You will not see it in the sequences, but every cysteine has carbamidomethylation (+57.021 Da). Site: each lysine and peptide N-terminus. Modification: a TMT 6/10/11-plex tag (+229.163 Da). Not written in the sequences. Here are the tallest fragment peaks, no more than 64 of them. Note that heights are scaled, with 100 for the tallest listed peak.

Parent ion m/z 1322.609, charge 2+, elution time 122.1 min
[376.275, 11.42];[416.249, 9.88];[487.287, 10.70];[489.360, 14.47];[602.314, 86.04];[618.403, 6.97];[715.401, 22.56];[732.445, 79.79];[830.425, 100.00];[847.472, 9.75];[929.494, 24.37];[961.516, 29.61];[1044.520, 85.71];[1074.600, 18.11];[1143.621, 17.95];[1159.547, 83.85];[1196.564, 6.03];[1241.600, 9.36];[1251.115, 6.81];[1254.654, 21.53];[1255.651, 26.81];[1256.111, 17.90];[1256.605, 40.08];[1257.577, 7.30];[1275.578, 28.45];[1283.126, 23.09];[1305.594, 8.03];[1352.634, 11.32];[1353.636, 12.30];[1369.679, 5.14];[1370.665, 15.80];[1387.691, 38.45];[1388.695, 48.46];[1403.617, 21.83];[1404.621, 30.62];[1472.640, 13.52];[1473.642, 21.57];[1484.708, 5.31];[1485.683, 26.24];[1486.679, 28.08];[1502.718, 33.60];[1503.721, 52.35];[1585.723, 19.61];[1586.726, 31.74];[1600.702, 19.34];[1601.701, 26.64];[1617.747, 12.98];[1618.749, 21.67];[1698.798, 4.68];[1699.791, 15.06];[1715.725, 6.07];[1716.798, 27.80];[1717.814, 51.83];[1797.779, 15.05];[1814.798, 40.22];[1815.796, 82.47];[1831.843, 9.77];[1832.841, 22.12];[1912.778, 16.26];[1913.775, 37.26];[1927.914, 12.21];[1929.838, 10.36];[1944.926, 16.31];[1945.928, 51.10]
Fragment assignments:
- 376.275: y1
- 489.360: y2
- 618.403: y3
- 732.445: y4
- 847.472: y5
- 961.516: y6
- 1074.600: y7
- 1241.600: y8
- 1600.702: y11
- 1715.725: y12
- 1814.798: y13
- 416.249: b1
- 487.287: b2
- 602.314: b3
- 715.401: b4
- 830.425: b5
- 929.494: b6
- 1044.520: b7
- 1159.547: b8
- 1403.617: b10
- 1912.778: b14
- 1143.621: y8-H3PO4
- 1352.634: y9-H2O
- 1387.691: y10-H3PO4
- 1502.718: y11-H3PO4
- 1617.747: y12-H3PO4
- 1797.779: y13-NH3
- 1831.843: y14-H3PO4
- 1944.926: y15-H3PO4
- 1472.640: b11-H3PO4
- 1585.723: b12-H3PO4
- 1353.636: y9-H2O M+1
- 1388.695: y10-H3PO4 M+1
- 1404.621: b10 M+1
- 1473.642: b11-H3PO4 M+1
- 1503.721: y11-H3PO4 M+1
- 1586.726: b12-H3PO4 M+1
- 1601.701: y11 M+1
- 1618.749: y12-H3PO4 M+1
- 1815.796: y13 M+1
Putative peptide: WADIDVDDDES[Phospho]INDNEIK (prob. 99%)
Molecular formula: C104[13C]8H173N24[15N]2O45P; Monoisotopic mass: 2643.1995 Da; Bond coverage: 16 of 17; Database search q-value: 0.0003; Measured neutral mass: 2643.203 Da; Order not fixed by the main ion series: D9-E10

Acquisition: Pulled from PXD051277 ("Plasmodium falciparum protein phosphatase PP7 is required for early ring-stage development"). The biological source of the sample is Plasmodium falciparum 3D7. Sample details: strain: 3D7 DiCre PP7-HA:loxP; material: schizonts (saponin-lysed parasite pellet); medium: RPMI 1640 with Albumax II in human erythrocytes; extract: SMOAC phosphopeptide enrichment, basic reversed-phase fractionation; tmt channels: vehicle (DMSO) vs rapamycin-induced PP7 disruption, 5 each; fraction: fraction 4. Enzymatic digestion was performed using trypsin. Precursors were fragmented using CID; instrument: Orbitrap Eclipse.